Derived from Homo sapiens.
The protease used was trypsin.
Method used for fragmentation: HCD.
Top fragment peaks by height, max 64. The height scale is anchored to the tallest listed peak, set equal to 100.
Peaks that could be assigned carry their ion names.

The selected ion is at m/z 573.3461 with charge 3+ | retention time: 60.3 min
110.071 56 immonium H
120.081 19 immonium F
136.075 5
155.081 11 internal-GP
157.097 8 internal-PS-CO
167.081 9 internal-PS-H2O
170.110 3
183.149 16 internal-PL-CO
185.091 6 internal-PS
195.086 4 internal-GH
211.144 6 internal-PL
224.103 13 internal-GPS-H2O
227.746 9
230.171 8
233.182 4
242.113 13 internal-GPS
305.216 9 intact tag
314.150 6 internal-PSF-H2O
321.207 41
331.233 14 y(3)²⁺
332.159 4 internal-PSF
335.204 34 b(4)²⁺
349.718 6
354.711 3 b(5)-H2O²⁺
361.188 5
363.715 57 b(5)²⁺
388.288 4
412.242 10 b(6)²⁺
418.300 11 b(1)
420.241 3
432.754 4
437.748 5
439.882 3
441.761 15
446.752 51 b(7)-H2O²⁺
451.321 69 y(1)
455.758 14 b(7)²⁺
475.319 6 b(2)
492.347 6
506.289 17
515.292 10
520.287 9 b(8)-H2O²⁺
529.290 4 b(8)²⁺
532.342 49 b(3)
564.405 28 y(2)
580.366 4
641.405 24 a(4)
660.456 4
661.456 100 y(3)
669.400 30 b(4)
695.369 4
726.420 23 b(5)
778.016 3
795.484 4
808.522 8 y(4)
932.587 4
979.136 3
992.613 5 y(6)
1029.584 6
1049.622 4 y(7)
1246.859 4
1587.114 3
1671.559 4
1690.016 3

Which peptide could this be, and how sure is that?
(+304.21)-LGGHGPSFPLK(+304.21)
Reliability: very high
Competing matches: none

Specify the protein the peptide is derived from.
X-ray repair cross-complementing protein 5 (XRCC5, P13010), residues 185 to 195.